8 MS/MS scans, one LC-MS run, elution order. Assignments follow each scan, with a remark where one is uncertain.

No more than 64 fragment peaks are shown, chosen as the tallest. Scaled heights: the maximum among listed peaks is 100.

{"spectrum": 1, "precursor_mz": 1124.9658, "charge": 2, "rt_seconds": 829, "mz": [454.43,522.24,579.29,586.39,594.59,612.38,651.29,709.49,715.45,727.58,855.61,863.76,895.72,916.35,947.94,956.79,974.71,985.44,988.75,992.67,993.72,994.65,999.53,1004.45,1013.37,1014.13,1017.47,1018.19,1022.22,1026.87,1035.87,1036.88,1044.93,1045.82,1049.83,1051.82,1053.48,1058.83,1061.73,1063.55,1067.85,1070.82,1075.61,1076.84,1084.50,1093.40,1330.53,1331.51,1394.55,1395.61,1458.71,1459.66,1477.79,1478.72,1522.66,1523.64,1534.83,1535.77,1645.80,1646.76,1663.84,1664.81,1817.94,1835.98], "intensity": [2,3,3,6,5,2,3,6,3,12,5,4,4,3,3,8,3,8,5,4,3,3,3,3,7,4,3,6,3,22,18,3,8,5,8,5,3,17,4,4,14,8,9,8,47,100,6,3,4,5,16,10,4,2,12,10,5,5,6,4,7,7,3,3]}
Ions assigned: {"727.58": "y8", "855.61": "y9", "992.67": "y10", "1477.79": "y14", "1534.83": "y15", "1663.84": "y16", "1835.98": "y18", "586.39": "b5", "715.45": "b6", "1063.55": "b10", "1394.55": "b12", "1522.66": "b13", "1067.85": "b20²⁺", "612.38": "y7-H2O", "709.49": "y8-H2O", "1645.80": "y16-H2O", "1817.94": "y18-H2O", "1058.83": "b20-H2O²⁺", "993.72": "y10 iso1", "1478.72": "y14 iso1", "1523.64": "b13 iso1", "1535.77": "y15 iso1", "1646.76": "y16-H2O iso1", "1664.81": "y16 iso1"}
Proposed peptides:
#1 M(+15.99)HEGDEGPGHH(+57.02)HKPGLGEGTP - 0.45
#2 M(+15.99)HEGDEGPGHHH(+57.02)KPGLGEGTP - 0.20
#3 M(+15.99)HEGDEGPGH(+57.02)HHKPGLGEGTP - 0.10
Too few site-determining ions to place the modification firmly.

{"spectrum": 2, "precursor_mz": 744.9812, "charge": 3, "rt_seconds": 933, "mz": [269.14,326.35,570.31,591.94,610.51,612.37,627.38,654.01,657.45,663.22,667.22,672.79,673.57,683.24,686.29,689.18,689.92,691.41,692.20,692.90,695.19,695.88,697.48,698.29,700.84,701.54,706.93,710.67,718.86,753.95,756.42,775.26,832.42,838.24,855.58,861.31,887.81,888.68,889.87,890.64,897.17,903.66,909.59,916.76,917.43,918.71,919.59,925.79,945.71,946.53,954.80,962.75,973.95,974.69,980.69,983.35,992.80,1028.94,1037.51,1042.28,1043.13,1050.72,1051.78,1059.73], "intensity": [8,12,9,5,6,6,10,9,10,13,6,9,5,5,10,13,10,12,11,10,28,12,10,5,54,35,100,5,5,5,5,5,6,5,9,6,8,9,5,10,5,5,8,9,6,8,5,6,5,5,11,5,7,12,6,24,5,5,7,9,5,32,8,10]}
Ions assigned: {"855.58": "y9", "992.80": "y10", "954.80": "y19²⁺", "326.35": "b2", "627.38": "b5", "756.42": "b6", "689.92": "b12²⁺", "753.95": "b13²⁺", "887.81": "b16²⁺", "980.69": "b18²⁺", "1059.73": "b20²⁺", "706.93": "b20³⁺", "1050.72": "b20-H2O²⁺"}
Proposed peptides:
#1 (+57.02)-MHEGDEGPGHHHKPGLGEGTP - 0.15
#2 MHEGDEGPGHH(+57.02)HKPGLGEGTP - 0.15
#3 MHEGDE(+57.02)GPGHHHKPGLGEGTP - 0.15
#4 MHEGDEGPGH(+57.02)HHKPGLGEGTP - 0.15
Too few site-determining ions to place the modification firmly.

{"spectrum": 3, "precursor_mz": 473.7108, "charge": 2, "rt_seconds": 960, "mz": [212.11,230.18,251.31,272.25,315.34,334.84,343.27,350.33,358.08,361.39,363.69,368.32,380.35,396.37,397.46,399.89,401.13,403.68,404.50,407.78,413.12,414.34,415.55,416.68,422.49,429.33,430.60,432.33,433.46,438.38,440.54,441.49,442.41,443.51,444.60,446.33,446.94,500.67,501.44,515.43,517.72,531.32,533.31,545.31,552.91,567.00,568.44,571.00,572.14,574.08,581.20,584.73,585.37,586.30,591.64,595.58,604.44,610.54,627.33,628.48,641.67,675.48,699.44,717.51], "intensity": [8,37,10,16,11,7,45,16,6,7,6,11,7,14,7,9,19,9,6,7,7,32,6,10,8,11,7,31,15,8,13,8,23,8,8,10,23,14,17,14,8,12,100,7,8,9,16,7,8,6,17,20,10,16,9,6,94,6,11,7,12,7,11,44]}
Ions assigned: {"272.25": "y2", "432.33": "y3", "533.31": "y4", "604.44": "y5", "717.51": "y6", "230.18": "b2", "343.27": "b3", "515.43": "b5", "675.48": "b6", "699.44": "y6-H2O", "212.11": "b2-H2O", "396.37": "b4-H2O", "315.34": "a3", "414.34": "b4 or y3-H2O"}
Proposed peptides:
#1 (+57.02)-GDLATC(+57.02)PR - 0.85
PTMs: carbamidomethylation on the N-terminus and carbamidomethylation on C6 | Calculated mass: 945.4338 Da | Bond coverage: 5 of 7 | Protein match: Resistin (RETN, Q9HD89) | Position in protein: 58-65

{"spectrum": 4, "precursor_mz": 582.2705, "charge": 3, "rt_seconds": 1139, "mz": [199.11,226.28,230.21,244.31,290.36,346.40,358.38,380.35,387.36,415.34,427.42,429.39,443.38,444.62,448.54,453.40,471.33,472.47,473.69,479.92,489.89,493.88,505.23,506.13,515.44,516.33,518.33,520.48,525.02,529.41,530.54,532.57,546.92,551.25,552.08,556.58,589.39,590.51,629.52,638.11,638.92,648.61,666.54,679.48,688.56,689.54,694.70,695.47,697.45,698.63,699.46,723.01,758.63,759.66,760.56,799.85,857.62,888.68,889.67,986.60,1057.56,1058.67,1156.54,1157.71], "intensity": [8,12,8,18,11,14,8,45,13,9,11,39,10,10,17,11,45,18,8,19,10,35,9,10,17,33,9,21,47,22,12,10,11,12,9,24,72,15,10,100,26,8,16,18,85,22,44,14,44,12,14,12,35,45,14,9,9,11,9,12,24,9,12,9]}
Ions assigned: {"244.31": "y2", "529.41": "y5", "358.38": "y6²⁺", "1057.56": "y9", "429.39": "b4", "589.39": "b5", "688.56": "b6", "226.28": "y2-H2O", "697.45": "y6-H2O", "590.51": "b5 iso1", "689.54": "b6 iso1", "698.63": "y6-H2O iso1", "1058.67": "y9 iso1"}
Proposed peptides:
#1 NNISC(+57.02)VERGWSTPPK - 0.90
PTMs: carbamidomethylation on C5 | Calculated mass: 1743.8363 Da | Bond coverage: 6 of 14 | Peptide ends: one end was not made by the enzyme

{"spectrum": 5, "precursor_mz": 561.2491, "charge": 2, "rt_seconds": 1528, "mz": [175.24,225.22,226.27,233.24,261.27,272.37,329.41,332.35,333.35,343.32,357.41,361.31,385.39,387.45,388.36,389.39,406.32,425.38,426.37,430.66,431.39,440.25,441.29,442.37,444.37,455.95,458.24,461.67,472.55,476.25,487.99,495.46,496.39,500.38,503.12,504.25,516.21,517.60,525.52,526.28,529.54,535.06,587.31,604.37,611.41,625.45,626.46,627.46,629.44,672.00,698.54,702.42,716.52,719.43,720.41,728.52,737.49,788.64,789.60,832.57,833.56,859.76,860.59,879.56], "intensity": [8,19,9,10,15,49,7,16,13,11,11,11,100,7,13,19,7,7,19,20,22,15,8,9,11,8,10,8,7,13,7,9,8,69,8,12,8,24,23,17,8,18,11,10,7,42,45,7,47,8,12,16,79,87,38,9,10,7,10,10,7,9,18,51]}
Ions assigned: {"175.24": "y1", "272.37": "y2", "385.39": "y3", "500.38": "y4", "629.44": "y5", "716.52": "y6", "879.56": "y7", "406.32": "b3", "737.49": "b6", "611.41": "y5-H2O", "225.22": "b2-H2O", "388.36": "b3-H2O", "476.25": "b4-NH3", "604.37": "b5-H2O", "719.43": "b6-H2O", "720.41": "b6-H2O iso1"}
Proposed peptides:
#1 QNYSEDLPR - 0.99
PTMs: none | Calculated mass: 1120.5149 Da | Bond coverage: 7 of 8 | Protein match: Matrix metalloproteinase-9 (MMP9, P14780) | Position in protein: 126-134 | Peptide ends: one end was not made by the enzyme

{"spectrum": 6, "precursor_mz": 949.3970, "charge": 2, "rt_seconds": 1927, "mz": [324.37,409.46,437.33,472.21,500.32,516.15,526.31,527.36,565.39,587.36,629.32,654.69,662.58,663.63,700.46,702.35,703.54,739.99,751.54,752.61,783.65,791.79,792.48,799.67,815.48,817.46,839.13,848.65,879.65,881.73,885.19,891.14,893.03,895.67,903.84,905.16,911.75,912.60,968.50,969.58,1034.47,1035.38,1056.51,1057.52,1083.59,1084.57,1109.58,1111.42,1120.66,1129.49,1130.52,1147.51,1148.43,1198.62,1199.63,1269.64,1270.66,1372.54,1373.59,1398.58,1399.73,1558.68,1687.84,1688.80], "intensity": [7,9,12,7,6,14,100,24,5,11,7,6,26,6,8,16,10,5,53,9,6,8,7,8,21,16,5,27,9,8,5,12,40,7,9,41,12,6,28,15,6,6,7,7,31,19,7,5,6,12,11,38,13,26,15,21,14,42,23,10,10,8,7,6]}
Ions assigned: {"526.31": "y5", "751.54": "y7", "968.50": "y9", "1083.59": "y10", "1198.62": "y11", "1269.64": "y12", "1398.58": "y13", "1558.68": "y14", "1687.84": "y15", "893.03": "y16²⁺", "500.32": "b4", "629.32": "b5", "700.46": "b6", "815.48": "b7", "1147.51": "b10", "1372.54": "b12", "848.65": "b15²⁺", "905.16": "b16²⁺", "1129.49": "b10-H2O", "472.21": "a4", "527.36": "y5 iso1", "752.61": "y7 iso1", "969.58": "y9 iso1", "1084.57": "y10 iso1", "1148.43": "b10 iso1", "1199.63": "y11 iso1", "1270.66": "y12 iso1", "1373.59": "b12 iso1", "1399.73": "y13 iso1", "1688.80": "y15 iso1"}
Proposed peptides:
#1 LPEC(+57.02)EADDGC(+57.02)PKPPEIA - 0.99
PTMs: carbamidomethylation on C4 and carbamidomethylation on C10 | Calculated mass: 1896.8234 Da | Bond coverage: 12 of 16 | Protein match: Haptoglobin (HP, P00738) | Position in protein: 83-99 | Peptide ends: one end was not made by the enzyme

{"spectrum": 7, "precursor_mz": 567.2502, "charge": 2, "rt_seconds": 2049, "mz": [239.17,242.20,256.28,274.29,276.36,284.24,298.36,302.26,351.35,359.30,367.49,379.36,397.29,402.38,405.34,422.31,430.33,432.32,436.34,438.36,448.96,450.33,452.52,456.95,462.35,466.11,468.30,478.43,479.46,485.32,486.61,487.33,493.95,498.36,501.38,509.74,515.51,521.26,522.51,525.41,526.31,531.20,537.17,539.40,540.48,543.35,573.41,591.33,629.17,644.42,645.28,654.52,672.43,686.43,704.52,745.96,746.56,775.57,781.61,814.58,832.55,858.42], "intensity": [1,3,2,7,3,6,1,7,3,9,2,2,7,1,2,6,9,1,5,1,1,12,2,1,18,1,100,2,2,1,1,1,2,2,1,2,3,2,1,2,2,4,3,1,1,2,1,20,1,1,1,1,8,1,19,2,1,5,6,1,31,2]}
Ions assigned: {"276.36": "y2", "462.35": "y4", "591.33": "y5", "704.52": "y6", "775.57": "y7", "832.55": "y8", "302.26": "b2", "359.30": "b3", "430.33": "b4", "543.35": "b5", "672.43": "b6", "379.36": "y7-H2O²⁺", "284.24": "b2-H2O", "274.29": "a2"}
Proposed peptides:
#1 DWGALEGETR - 0.99
PTMs: none | Calculated mass: 1132.5149 Da | Bond coverage: 6 of 9 | Protein match: Plastin-2 (LCP1, P13796) | Position in protein: 386-395 | Peptide ends: one end was not made by the enzyme

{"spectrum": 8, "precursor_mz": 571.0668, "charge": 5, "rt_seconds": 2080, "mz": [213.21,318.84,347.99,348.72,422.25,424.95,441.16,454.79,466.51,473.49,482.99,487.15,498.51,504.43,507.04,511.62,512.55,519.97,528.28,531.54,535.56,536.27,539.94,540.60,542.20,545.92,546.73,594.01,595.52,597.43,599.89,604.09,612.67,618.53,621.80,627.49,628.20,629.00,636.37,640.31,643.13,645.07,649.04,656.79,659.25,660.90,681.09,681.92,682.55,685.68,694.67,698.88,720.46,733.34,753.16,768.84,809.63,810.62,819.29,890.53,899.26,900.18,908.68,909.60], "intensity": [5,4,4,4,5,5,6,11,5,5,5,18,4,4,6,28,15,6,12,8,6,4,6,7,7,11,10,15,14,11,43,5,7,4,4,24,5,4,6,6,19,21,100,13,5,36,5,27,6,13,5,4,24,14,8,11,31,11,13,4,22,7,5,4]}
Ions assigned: {"636.37": "y5", "768.84": "y12²⁺", "819.29": "y13²⁺", "899.26": "y14²⁺", "599.89": "y14³⁺", "649.04": "y15³⁺", "681.92": "y16³⁺", "213.21": "b2", "466.51": "b4", "595.52": "b5", "809.63": "b7", "908.68": "b8", "454.79": "b8²⁺", "528.28": "b9²⁺", "810.62": "b7 iso1"}
Proposed peptides:
#1 LVRPEVDVM(+15.99)C(+57.02)TAFH(+57.02)DNEETFLKK - 0.35
#2 LVRPEVDVM(+15.99)C(+57.02)TAFHD(+57.02)NEETFLKK - 0.10
#3 LVRPEVDVM(+15.99)C(+57.02)TAFHDNEE(+57.02)TFLKK - 0.10
#4 LVRPEVDVM(+15.99)C(+57.02)TAFHDNE(+57.02)ETFLKK - 0.10
Too few site-determining ions to place the modification firmly.

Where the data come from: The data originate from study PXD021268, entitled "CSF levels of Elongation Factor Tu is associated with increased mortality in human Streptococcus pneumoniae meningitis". The sample was prepared from Homo sapiens. Recorded for this sample: material: cerebrospinal fluid; clinical group: pneumococcal meningitis; time: hospital admission, before antibiotics. Digested with trypsin. These are CID spectra acquired on LTQ Orbitrap. Low-resolution MS/MS; allow 0.5 m/z on fragment masses.